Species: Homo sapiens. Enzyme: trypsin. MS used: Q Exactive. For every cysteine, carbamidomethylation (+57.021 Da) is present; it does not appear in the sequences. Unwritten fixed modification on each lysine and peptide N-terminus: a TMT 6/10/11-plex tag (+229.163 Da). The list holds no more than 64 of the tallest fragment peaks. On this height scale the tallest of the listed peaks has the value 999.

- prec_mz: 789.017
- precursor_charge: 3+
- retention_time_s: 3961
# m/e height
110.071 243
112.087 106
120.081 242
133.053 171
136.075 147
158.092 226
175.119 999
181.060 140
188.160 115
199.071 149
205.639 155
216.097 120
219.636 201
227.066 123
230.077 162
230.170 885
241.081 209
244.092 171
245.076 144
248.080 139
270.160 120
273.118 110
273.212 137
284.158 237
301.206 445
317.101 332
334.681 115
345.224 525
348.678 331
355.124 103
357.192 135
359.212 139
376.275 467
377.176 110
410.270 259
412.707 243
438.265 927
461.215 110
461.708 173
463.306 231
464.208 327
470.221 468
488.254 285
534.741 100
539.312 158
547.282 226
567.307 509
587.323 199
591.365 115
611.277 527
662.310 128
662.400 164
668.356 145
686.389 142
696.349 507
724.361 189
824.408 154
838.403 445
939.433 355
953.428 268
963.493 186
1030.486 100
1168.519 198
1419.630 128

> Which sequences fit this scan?
1) AHEEQDEESQDNLFSSDR: 99%

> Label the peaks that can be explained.
175.119,y1
438.265,b2
230.170,intact tag
611.277,y5
567.307,b3
696.349,b4
470.221,b6^2+
301.206,b1
838.403,y7
939.433,b6
348.678,b4^2+
464.208,y4
953.428,y8
410.270,a2
412.707,b5^2+
110.071,immonium H
120.081,immonium F
284.158,b3^2+
158.092,y1-NH3
219.636,b2^2+
1168.519,y10
724.361,y6
461.708,b6-NH3^2+
244.092,internal QD
230.077,internal DN
539.312,a3
824.408,b5
668.356,a4
245.076,internal DE
273.212,a1
227.066,internal DE-H2O
216.097,internal SQ
461.215,b6-H2O^2+
273.118,y2-NH3
377.176,y3
112.087,immonium R-NH3
534.741,b7^2+
Probably mixed in: EEVVGGDDSDGLR [z=2] - y3 345.224, b2 488.254, y5 547.282, b3 587.323, y6 662.310, b4 686.389, b8 1030.486